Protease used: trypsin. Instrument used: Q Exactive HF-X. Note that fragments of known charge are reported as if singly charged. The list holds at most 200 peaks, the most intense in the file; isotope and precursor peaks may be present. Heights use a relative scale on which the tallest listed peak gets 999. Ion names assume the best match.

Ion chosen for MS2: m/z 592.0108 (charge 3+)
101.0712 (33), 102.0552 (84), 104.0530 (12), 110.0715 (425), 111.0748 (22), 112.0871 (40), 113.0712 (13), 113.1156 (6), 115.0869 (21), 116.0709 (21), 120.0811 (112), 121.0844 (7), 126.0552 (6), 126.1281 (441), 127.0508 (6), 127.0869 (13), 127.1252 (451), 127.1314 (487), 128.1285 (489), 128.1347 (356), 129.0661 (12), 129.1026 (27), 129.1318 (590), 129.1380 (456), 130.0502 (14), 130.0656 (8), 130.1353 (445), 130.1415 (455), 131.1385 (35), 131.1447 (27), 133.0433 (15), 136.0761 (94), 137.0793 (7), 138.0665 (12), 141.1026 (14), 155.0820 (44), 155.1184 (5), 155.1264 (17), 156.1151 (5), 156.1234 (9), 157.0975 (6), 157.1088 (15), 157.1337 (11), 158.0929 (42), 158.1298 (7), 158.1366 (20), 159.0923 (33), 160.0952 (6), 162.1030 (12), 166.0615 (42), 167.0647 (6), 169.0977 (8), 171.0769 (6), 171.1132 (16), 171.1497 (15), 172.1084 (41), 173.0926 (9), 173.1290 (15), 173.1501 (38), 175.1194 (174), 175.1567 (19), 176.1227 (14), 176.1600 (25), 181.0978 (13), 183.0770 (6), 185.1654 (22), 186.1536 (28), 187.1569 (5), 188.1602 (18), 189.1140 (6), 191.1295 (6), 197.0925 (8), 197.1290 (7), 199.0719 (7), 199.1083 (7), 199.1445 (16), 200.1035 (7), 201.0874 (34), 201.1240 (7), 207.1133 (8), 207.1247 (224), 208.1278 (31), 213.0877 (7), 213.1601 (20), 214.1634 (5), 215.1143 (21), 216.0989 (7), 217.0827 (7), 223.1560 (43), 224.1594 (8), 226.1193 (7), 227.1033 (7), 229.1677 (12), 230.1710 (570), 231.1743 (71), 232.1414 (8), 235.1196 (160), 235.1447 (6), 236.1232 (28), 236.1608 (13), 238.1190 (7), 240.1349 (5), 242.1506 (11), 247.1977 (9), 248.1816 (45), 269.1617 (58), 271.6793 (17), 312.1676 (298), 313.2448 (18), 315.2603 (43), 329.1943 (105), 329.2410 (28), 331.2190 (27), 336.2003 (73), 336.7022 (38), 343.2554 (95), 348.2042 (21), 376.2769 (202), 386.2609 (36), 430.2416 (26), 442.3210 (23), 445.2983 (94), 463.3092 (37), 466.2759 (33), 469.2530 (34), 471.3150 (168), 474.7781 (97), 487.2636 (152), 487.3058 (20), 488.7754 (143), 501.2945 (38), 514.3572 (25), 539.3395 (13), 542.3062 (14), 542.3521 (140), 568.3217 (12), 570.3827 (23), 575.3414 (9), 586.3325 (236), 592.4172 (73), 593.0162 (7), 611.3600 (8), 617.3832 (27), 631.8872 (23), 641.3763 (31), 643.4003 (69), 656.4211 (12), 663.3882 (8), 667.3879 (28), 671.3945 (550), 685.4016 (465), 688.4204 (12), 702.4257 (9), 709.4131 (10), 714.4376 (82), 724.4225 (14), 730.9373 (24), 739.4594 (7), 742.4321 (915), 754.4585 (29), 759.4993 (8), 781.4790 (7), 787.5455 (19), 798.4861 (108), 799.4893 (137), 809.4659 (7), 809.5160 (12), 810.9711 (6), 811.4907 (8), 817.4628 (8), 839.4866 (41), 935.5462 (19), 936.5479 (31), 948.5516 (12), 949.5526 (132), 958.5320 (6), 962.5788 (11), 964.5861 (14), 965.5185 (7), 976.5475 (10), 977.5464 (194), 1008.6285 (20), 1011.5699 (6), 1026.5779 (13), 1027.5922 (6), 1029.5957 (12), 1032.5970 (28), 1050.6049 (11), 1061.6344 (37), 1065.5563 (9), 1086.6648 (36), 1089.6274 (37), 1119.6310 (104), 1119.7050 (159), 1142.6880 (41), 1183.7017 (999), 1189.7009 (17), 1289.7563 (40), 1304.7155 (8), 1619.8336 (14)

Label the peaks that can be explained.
[(175.12, "y1 +R"), (232.14, "y2 +G"), (329.19, "y3 +P"), (430.24, "y4 +T"), (487.26, "y5 +G"), (586.33, "y6 +V"), (685.40, "y7 +V"), (798.49, "y8 +I"), (935.55, "y9 +H"), (1032.60, "y10 +P"), (343.26, "b1 +[TMT6plex]-L"), (471.32, "b2 +Q"), (542.35, "b3 +A"), (671.39, "b4 +E"), (742.43, "b5 +A"), (839.49, "b6 +P"), (976.55, "b7 +H"), (488.78, "b7++"), (1089.63, "b8 +I"), (157.11, "y1-H2O"), (158.09, "y1-NH3"), (215.11, "y2-NH3"), (312.17, "y3-NH3"), (207.11, "y4-NH3++"), (469.25, "y5-H2O"), (568.32, "y6-H2O"), (667.39, "y7-H2O"), (724.42, "b5-H2O"), (958.53, "b7-H2O"), (315.26, "a1"), (514.36, "a3"), (643.40, "a4"), (714.44, "a5"), (811.49, "a6"), (948.55, "a7"), (1061.63, "a8"), (127.09, "int. PG-CO"), (129.10, "int. VG-CO"), (141.10, "int. AP-CO"), (155.08, "int. PG"), (157.10, "int. VG"), (169.10, "int. AP"), (171.11, "int. TP-CO"), (171.15, "int. VV-CO"), (172.11, "int. QA-CO"), (173.09, "int. AE-CO"), (181.10, "int. TP-H2O"), (183.08, "int. AE-H2O"), (185.17, "int. IV-CO"), (199.11, "int. TP"), (199.14, "int. VV"), (200.10, "int. QA"), (201.09, "int. AE"), (207.12, "int. PH-CO"), (213.16, "int. IV"), (235.12, "int. PH"), (348.20, "int. PHI"), (101.07, "imm. Q"), (102.06, "imm. E"), (110.07, "imm. H"), (112.09, "imm. R-NH3"), (230.17, "cleaved tag"), (126.13, "reporter ion"), (127.13, "reporter ion"), (127.13, "reporter ion"), (128.13, "reporter ion"), (128.13, "reporter ion"), (129.13, "reporter ion"), (129.14, "reporter ion"), (130.14, "reporter ion"), (130.14, "reporter ion"), (131.14, "reporter ion"), (131.14, "reporter ion"), (111.07, "imm. H M+1"), (176.12, "y1 M+1"), (208.13, "int. PH-CO M+1"), (214.16, "int. IV M+1"), (231.17, "cleaved tag M+1"), (236.12, "int. PH M+1")]

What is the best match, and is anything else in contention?
[TMT6plex]-LQAEAPHIVVGTPGR (near certain, 99%)